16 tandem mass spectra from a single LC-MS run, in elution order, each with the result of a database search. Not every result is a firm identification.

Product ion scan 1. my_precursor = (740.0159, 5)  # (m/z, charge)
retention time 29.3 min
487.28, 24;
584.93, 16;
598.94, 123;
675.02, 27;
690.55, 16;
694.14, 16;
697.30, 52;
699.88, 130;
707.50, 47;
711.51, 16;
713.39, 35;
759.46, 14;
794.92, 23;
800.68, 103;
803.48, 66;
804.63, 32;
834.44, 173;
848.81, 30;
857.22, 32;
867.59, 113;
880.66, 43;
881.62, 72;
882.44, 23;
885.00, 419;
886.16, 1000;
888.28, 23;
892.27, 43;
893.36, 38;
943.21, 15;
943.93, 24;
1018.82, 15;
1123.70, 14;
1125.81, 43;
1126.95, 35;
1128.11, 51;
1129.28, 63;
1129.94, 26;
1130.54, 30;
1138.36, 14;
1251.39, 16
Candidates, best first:
  (+304.21)-SEGEGK(+304.21)PQGEGK(+304.21)PASQAK(+304.21)PESQPR - 90%
Molecular formula: C134[13C]28H267N37[15N]8O51; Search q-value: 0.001; Neutral mass: 3695.043 Da
Matched peaks: 487.28 -> y4, 598.94 -> b6^2+, 697.30 -> y14^3+, 699.88 -> b12^3+, 707.50 -> b4, 713.39 -> y6, 800.68 -> y12^2+, 834.44 -> y18^3+, 1129.28 -> y16-H2O^2+

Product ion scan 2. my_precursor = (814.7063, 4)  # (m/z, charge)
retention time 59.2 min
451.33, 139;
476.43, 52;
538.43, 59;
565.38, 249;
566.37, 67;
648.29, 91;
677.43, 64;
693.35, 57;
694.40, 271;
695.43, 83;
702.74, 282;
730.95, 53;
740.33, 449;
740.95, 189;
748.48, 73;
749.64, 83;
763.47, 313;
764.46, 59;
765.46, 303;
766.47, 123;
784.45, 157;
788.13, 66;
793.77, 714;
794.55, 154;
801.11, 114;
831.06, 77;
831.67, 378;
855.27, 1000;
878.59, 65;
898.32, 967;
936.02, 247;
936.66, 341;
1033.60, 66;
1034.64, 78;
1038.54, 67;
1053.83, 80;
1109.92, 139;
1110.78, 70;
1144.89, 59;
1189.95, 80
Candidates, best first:
  (+304.21)-K(+304.21)VDK(+304.21)NDEAEYIC(+57.02)IAENK(+304.21) - 99%
Molecular formula: C118[13C]28H239N27[15N]8O44S; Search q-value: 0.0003; Neutral mass: 3254.796 Da
Matched peaks: 451.33 -> y1, 476.43 -> b3^2+, 565.38 -> y2, 566.37 -> y2 iso1, 648.29 -> b9^3+, 677.43 -> y3-NH3, 694.40 -> y3, 695.43 -> y3 iso1, 702.74 -> b10^3+, 740.33 -> b11^3+, 748.48 -> y4-NH3, 765.46 -> y4, 766.47 -> y4 iso1, 793.77 -> b12^3+, 855.27 -> b14^3+, 878.59 -> y5, 898.32 -> b8-H2O^2+ or b15^3+, 936.02 -> b16^3+, 936.66 -> y13^2+, 1038.54 -> y6, 1109.92 -> b11^2+, 1189.95 -> b12^2+

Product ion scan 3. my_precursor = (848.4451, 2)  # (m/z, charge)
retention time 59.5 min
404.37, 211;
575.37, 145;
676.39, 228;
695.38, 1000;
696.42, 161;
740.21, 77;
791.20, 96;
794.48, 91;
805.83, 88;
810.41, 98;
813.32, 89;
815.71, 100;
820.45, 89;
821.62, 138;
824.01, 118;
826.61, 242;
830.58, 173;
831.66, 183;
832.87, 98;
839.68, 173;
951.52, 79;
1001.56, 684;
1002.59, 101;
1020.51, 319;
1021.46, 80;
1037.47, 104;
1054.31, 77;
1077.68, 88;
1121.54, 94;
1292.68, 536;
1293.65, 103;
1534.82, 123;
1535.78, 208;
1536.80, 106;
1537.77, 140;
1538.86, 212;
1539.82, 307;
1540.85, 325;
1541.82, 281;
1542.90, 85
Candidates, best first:
  (+304.21)-VGNTPLDMNQFR - 90%
Molecular formula: C67[13C]7H119N19[15N]2O22S; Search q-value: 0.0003; Neutral mass: 1694.876 Da
Matched peaks: 404.37 -> b1, 575.37 -> b3, 676.39 -> b4, 695.38 -> y5, 696.42 -> y5 iso1, 810.41 -> y6, 839.68 -> prec-H2O^2+, 1001.56 -> b7, 1002.59 -> b7 iso1, 1020.51 -> y8, 1021.46 -> y8 iso1, 1121.54 -> y9, 1292.68 -> y11, 1293.65 -> y11 iso1

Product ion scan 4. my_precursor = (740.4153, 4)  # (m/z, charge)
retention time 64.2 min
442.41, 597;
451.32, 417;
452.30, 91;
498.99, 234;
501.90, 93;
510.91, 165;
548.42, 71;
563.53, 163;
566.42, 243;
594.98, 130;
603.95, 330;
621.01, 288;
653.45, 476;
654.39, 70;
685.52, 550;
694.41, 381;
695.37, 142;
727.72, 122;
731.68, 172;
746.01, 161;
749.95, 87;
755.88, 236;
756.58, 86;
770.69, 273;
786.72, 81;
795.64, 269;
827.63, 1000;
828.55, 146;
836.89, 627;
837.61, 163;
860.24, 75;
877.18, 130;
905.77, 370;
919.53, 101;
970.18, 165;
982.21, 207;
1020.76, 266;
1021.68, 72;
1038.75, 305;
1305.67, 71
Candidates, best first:
  (+304.21)-FQNPQTEGVNAVEDEIK(+304.21)K(+304.21) - 99%
Molecular formula: C112[13C]21H215N27[15N]6O41; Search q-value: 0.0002; Neutral mass: 2957.632 Da
Matched peaks: 442.41 -> y2^2+, 451.32 -> y1, 498.99 -> y3^2+, 510.91 -> b6^2+, 563.53 -> y4^2+ or b2-NH3, 603.95 -> b8^2+ or y11^3+, 621.01 -> y5^2+, 653.45 -> b9^2+, 685.52 -> y6^2+, 694.41 -> b3, 695.37 -> b3 iso1, 746.01 -> b11^2+, 755.88 -> y15^3+, 770.69 -> y8^2+, 786.72 -> b12-H2O^2+, 795.64 -> b12^2+, 827.63 -> y9^2+, 836.89 -> y17^3+, 860.24 -> b13^2+, 877.18 -> y10^2+, 905.77 -> y11^2+, 919.53 -> b5, 970.18 -> y12^2+, 982.21 -> b15^2+, 1020.76 -> y13^2+, 1038.75 -> b16^2+, 1305.67 -> b9

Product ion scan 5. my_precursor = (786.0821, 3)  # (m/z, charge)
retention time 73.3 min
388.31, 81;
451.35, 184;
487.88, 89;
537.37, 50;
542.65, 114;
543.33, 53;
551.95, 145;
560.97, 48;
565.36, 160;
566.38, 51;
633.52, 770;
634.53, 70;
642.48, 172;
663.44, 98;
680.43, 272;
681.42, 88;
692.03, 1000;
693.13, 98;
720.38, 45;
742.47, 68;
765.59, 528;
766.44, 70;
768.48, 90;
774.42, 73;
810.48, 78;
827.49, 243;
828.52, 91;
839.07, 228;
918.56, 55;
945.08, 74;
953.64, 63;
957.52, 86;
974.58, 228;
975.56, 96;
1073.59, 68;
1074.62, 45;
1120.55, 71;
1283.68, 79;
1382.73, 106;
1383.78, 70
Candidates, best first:
  (+304.21)-IQDEQTTYVFFDNK(+304.21) - 99%
Molecular formula: C95[13C]14H164N20[15N]4O33; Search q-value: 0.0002; Neutral mass: 2355.224 Da
Matched peaks: 451.35 -> y1, 487.88 -> y5^2+, 537.37 -> y6^2+, 551.95 -> b7-H2O^2+, 560.97 -> b7^2+, 565.36 -> y2, 566.38 -> y2 iso1, 633.52 -> b8-H2O^2+ or a3, 642.48 -> b8^2+, 663.44 -> y3-NH3, 680.43 -> y3, 681.42 -> y3 iso1, 692.03 -> b9^2+, 720.38 -> y9^2+, 765.59 -> b10^2+, 810.48 -> y4-NH3, 827.49 -> y4, 828.52 -> y4 iso1, 839.07 -> b11^2+, 918.56 -> b5, 953.64 -> b13^2+, 957.52 -> y5-NH3, 974.58 -> y5, 975.56 -> y5 iso1, 1073.59 -> y6, 1074.62 -> y6 iso1, 1120.55 -> b7, 1283.68 -> b8, 1382.73 -> b9, 1383.78 -> b9 iso1

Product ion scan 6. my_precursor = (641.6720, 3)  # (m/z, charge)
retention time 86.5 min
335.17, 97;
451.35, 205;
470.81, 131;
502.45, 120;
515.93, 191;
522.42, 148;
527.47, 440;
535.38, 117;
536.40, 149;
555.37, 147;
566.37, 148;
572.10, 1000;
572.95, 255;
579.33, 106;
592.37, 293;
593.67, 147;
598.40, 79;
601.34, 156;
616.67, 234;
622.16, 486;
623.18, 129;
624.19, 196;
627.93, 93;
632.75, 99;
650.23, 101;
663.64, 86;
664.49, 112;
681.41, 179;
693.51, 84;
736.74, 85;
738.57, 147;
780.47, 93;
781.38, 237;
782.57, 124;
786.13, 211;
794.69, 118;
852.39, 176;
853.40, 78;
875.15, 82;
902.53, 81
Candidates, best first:
  (+304.21)-LGPEVASLAMDSLC(+57.02)R - 90%
Molecular formula: C75[13C]7H140N20[15N]2O26S2; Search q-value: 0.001; Neutral mass: 1921.994 Da
Matched peaks: 335.17 -> y2, 535.38 -> y4, 536.40 -> b8^2+, 572.10 -> b9^2+, 650.23 -> y5, 738.57 -> b12^2+, 781.38 -> y6, 782.57 -> y6 iso1, 786.13 -> b13-H2O^2+, 852.39 -> y7, 853.40 -> y7 iso1, 875.15 -> b14^2+

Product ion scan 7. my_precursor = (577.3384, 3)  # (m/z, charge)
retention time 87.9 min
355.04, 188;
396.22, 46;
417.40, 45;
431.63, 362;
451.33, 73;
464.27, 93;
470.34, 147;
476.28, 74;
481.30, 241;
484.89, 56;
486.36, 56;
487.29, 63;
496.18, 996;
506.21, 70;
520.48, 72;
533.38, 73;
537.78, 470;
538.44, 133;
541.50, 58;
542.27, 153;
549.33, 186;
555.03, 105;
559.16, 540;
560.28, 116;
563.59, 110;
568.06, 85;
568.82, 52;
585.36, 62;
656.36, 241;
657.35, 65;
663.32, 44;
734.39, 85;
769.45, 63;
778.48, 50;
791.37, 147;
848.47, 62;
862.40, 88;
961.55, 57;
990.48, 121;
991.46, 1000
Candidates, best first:
  (+304.21)-LDVTDLLADPVVR - 90%
Molecular formula: C71[13C]7H133N17[15N]2O24; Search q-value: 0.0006; Neutral mass: 1728.993 Da
Matched peaks: 470.34 -> y4, 481.30 -> b6^2+, 533.38 -> b2, 537.78 -> b7^2+, 585.36 -> y5, 656.36 -> y6, 657.35 -> y6 iso1, 769.45 -> y7, 778.48 -> b12^2+, 848.47 -> b5, 961.55 -> b6

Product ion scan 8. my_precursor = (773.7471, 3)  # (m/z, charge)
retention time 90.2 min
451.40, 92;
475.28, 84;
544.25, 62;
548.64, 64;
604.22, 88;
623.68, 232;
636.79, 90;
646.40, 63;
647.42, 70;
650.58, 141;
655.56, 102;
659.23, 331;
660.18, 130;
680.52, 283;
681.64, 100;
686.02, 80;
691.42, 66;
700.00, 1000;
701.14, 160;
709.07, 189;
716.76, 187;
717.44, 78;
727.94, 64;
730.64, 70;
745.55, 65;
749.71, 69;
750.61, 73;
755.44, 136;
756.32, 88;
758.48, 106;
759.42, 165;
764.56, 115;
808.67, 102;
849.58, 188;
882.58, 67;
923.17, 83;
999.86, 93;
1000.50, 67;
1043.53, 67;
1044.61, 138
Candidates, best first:
  (+304.21)-LQLALQDWDQTVETAQR - 90%
Molecular formula: C95[13C]7H164N26[15N]2O33; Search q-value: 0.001; Neutral mass: 2318.219 Da
Matched peaks: 475.28 -> y4, 604.22 -> y5, 636.79 -> b8^2+, 659.23 -> b3, 660.18 -> b3 iso1, 758.48 -> b10^2+, 849.58 -> b12-H2O^2+, 923.17 -> b13^2+

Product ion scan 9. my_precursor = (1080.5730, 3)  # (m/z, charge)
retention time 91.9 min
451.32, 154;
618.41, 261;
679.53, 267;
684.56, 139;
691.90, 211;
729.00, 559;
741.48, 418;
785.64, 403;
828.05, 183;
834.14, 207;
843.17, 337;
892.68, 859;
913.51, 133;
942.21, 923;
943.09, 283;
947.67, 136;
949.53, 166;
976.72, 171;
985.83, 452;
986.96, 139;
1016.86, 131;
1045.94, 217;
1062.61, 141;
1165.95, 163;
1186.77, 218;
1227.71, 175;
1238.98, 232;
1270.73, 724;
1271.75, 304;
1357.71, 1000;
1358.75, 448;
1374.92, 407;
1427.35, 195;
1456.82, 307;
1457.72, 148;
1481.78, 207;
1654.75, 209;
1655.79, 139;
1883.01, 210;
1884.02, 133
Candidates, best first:
  (+304.21)-GQFYLDAQTGALDVVSPLDYETTK(+304.21) - 90%
Molecular formula: C134[13C]14H229N29[15N]4O47; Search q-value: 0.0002; Neutral mass: 3238.697 Da
Matched peaks: 451.32 -> y1, 679.53 -> y9^2+, 729.00 -> y10^2+ or b11^2+, 785.64 -> b12^2+, 834.14 -> b13-H2O^2+, 843.17 -> b13^2+, 892.68 -> y13^2+ or b14^2+, 913.51 -> b5, 942.21 -> b15^2+, 947.67 -> y15-H2O^2+, 976.72 -> b16-H2O^2+, 985.83 -> b16^2+, 1227.71 -> b8, 1270.73 -> y8, 1271.75 -> y8 iso1, 1357.71 -> y9, 1358.75 -> y9 iso1, 1456.82 -> y10, 1457.72 -> y10 iso1, 1883.01 -> b15, 1884.02 -> b15 iso1

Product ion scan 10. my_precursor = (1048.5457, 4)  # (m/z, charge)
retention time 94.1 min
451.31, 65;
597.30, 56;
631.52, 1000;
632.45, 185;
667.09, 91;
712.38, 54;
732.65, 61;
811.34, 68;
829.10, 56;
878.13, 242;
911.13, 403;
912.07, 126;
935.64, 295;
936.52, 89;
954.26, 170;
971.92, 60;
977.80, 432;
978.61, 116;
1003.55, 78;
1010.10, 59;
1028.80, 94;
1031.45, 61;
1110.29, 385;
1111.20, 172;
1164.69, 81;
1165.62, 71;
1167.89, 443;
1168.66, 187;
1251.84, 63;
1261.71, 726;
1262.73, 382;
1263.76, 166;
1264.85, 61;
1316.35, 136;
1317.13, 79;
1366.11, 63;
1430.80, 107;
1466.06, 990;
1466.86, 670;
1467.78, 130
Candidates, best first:
  (+304.21)-ISVDDALQHPYINVWYDPAEVEAPPPQIYDK(+304.21) - 90%
Molecular formula: C182[13C]14H290N40[15N]4O57; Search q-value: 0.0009; Neutral mass: 4190.154 Da
Matched peaks: 451.31 -> y1, 631.52 -> y8^2+, 667.09 -> y9^2+, 712.38 -> y3-NH3, 829.10 -> b12^2+, 935.64 -> b14^2+, 1028.80 -> b15^2+, 1110.29 -> b16^2+, 1164.69 -> y7, 1165.62 -> y7 iso1, 1167.89 -> b17^2+, 1251.84 -> b19^2+, 1261.71 -> y8, 1262.73 -> y8 iso1, 1316.35 -> b20^2+, 1366.11 -> b21^2+, 1466.06 -> b23^2+

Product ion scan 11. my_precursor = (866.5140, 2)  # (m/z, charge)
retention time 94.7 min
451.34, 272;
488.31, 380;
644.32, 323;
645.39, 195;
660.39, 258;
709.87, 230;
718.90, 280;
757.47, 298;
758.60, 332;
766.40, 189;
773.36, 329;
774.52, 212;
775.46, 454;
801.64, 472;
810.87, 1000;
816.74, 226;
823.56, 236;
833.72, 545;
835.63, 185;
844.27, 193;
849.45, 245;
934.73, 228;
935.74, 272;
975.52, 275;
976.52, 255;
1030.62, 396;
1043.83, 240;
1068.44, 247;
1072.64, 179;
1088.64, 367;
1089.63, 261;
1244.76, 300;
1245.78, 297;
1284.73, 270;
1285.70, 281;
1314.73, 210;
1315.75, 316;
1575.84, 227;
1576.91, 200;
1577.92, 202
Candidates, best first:
  (+304.21)-LLELQEVDSLLR - 90%
Molecular formula: C71[13C]7H135N17[15N]2O24; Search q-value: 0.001; Neutral mass: 1731.013 Da
Matched peaks: 488.31 -> y4, 660.39 -> b3, 773.36 -> b4, 774.52 -> b4 iso1, 1030.62 -> b6, 1072.64 -> y9, 1244.76 -> b8, 1314.73 -> y11

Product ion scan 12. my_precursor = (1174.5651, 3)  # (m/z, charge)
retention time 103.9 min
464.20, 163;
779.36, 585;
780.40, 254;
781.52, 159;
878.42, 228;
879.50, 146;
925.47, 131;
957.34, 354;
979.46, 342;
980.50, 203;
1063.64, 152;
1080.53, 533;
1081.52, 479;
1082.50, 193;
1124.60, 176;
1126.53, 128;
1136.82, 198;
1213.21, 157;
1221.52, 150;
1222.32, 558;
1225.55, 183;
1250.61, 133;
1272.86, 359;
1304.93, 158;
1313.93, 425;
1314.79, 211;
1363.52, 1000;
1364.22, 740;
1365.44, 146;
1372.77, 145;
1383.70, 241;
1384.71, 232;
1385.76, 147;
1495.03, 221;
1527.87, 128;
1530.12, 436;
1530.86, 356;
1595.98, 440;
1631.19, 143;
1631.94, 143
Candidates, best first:
  (+304.21)-FYFYAQTSAGSGSQITEEAVTTVDEAMASR - 90%
Molecular formula: C147[13C]7H234N36[15N]2O54S; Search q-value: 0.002; Neutral mass: 3520.673 Da
Matched peaks: 464.20 -> y4, 779.36 -> y7, 780.40 -> y7 iso1, 878.42 -> y8, 879.50 -> y8 iso1, 925.47 -> b4, 957.34 -> b15^2+, 979.46 -> y9, 980.50 -> y9 iso1, 1080.53 -> y10, 1124.60 -> b6, 1136.82 -> b18^2+, 1221.52 -> b20^2+, 1225.55 -> b7, 1250.61 -> y12, 1313.93 -> b22-H2O^2+, 1363.52 -> b23-H2O^2+, 1383.70 -> b9, 1384.71 -> b9 iso1, 1527.87 -> b11, 1530.12 -> b26^2+, 1631.19 -> b28^2+

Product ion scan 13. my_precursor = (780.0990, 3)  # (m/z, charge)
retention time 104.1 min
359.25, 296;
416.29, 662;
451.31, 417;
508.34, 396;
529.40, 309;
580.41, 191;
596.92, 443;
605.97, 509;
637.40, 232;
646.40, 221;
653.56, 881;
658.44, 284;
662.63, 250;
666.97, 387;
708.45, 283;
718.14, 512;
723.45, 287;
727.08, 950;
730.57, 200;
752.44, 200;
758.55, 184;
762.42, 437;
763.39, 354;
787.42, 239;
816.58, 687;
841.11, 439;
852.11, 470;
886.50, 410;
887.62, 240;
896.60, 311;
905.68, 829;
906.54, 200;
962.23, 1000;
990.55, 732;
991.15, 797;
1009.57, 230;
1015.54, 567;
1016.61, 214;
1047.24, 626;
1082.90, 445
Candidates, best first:
  (+304.21)-EVLSYLNSLEVEELGLAR - 99%
Molecular formula: C98[13C]7H173N23[15N]2O34; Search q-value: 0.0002; Neutral mass: 2337.275 Da
Matched peaks: 359.25 -> y3, 416.29 -> y4, 508.34 -> y9^2+, 529.40 -> y5, 646.40 -> b3, 653.56 -> b9-H2O^2+, 658.44 -> y6, 662.63 -> b9^2+, 718.14 -> b10-H2O^2+, 727.08 -> b10^2+, 787.42 -> y7, 841.11 -> b12^2+, 886.50 -> y8, 887.62 -> y8 iso1, 896.60 -> b5 or b13-H2O^2+, 905.68 -> b13^2+, 962.23 -> b14^2+, 990.55 -> b15^2+, 1009.57 -> b6, 1015.54 -> y9, 1016.61 -> y9 iso1, 1047.24 -> b16^2+, 1082.90 -> b17^2+

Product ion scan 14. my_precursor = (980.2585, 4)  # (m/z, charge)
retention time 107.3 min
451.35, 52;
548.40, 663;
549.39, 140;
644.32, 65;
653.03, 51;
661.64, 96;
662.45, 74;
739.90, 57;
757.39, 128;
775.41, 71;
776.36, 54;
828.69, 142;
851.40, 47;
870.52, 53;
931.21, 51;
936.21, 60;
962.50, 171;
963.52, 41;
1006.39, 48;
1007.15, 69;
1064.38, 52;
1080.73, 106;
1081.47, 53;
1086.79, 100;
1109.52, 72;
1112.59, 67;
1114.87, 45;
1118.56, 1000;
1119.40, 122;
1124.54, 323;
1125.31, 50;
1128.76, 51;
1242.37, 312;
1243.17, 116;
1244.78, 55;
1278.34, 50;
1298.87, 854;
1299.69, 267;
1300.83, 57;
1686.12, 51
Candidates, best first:
  (+304.21)-VFVHGDDLSGFYQEIDENILPSDFGGTLPK(+304.21) - 90%
Molecular formula: C167[13C]14H271N37[15N]4O55; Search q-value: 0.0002; Neutral mass: 3917.005 Da
Matched peaks: 451.35 -> y1, 548.40 -> y2, 549.39 -> y2 iso1, 661.64 -> y3, 739.90 -> b11^2+, 1064.38 -> b16^2+, 1128.76 -> b17^2+, 1242.37 -> b19^2+, 1298.87 -> b20^2+, 1686.12 -> b28^2+

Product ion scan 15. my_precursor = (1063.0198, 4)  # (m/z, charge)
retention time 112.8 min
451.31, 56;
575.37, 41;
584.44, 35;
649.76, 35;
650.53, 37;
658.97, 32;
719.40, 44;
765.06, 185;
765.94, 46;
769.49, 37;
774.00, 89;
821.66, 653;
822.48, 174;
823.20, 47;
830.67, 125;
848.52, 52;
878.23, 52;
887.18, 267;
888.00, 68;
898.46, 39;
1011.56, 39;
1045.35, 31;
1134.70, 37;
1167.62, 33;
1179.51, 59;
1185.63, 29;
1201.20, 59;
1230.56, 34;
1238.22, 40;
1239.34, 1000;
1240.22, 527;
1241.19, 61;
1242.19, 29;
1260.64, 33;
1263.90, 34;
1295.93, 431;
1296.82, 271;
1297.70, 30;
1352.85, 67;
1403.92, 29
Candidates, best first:
  (+304.21)-SDLVEYSSMETILPIMNQYTEIETC(+57.02)VEC(+57.02)SAK(+304.21) - 90%
Molecular formula: C170[13C]14H296N38[15N]4O63S4; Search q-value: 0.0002; Neutral mass: 4248.050 Da
Matched peaks: 451.31 -> y1, 719.40 -> b4, 765.06 -> b11-H2O^2+, 769.49 -> y4, 774.00 -> b11^2+, 830.67 -> b12^2+, 848.52 -> b5, 887.18 -> b13^2+, 898.46 -> y5, 1011.56 -> b6, 1167.62 -> b8-H2O, 1185.63 -> b8, 1239.34 -> y18^2+, 1295.93 -> y19^2+

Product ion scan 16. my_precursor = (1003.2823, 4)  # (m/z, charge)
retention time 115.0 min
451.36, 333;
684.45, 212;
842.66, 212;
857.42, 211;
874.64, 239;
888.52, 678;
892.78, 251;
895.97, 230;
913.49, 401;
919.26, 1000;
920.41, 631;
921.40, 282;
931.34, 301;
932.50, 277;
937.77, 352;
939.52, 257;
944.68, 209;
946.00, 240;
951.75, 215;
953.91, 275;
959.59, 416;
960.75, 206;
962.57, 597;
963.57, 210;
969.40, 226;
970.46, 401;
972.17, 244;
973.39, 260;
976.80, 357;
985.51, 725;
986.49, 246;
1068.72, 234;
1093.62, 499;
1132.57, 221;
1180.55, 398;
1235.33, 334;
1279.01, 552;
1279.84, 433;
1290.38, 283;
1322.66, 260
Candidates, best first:
  (+304.21)-VIAGVTESLGEAGTEAQIEVTSEWAGSLDPISGK(+304.21) - 60%
Neutral mass: 4009.100 Da
Matched peaks: 451.36 -> y1, 959.59 -> b17^2+, 1180.55 -> b21^2+, 1290.38 -> y22^2+

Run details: This sample is of Homo sapiens origin. Experimental condition: material: retina (macular punch inferior to fovea); mixed in multiplex: post-mortem interval 12 h and 18 h, 7 donors; fraction: high pH fraction 27% acetonitrile. The digestion used trypsin. Mass spectrometer: Orbitrap Eclipse. Fragmentation method: CID. Expect fragment mass errors of up to 0.5 m/z.